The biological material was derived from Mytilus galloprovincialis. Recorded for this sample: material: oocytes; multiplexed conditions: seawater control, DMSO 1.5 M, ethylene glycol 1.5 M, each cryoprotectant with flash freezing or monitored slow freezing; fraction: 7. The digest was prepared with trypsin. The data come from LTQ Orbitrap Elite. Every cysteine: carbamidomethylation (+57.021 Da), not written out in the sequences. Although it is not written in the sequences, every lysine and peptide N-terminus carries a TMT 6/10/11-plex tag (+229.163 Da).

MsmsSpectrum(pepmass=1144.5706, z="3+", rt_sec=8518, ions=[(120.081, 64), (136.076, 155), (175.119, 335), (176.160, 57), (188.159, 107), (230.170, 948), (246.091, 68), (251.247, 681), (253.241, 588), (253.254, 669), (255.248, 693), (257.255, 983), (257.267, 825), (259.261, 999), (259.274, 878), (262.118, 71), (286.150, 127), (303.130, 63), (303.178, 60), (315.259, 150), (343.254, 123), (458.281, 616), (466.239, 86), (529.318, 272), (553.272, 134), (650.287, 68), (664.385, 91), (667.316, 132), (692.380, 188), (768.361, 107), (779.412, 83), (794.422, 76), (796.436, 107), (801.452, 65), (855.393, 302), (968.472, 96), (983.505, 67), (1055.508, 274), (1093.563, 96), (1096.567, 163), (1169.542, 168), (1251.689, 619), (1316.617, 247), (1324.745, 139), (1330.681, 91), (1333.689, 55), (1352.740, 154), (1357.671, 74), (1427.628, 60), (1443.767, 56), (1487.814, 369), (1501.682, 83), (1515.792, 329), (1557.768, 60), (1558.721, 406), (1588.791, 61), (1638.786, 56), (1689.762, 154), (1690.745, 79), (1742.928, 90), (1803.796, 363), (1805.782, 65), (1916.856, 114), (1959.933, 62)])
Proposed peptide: LDAYSKDTYINMGGQFNSLSTNSYQR
ID confidence: 0.99
Alternative assignments: none
Mods: only the fixed ones
Error: +0.9 ppm
Share of listed intensity explained: 49%
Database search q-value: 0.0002
Protein: VWFD domain-containing protein (MGAL_10B092382A, A0A8B6HNF8)
Location: 2391-2416
Protein's organism: Mytilus galloprovincialis
Neutral mass: 3430.690 Da
Stretches of unproven order: K6-D7, G14-Q15
What each peak is: F immonium (120.081), Y immonium (136.076), y1 (175.119), tag ion (230.170), MGG internal (246.091), y2-NH3 (286.150), STN internal (303.130), y2 (303.178), a1 (315.259), b1 (343.254), b2 (458.281), y3 (466.239), b3 (529.318), y4 (553.272), y5-NH3 (650.287), a4 (664.385), y5 (667.316), b4 (692.380), y6 (768.361), b5 (779.412), y7 (855.393), y8 (968.472), y9 (1055.508), y10 (1169.542), b7 (1251.689), y11 (1316.617), a8 (1324.745), b8 (1352.740), a9 (1487.814), y13 (1501.682), b9 (1515.792), y14 (1558.721), y15 (1689.762), b11 (1742.928), y16 (1803.796)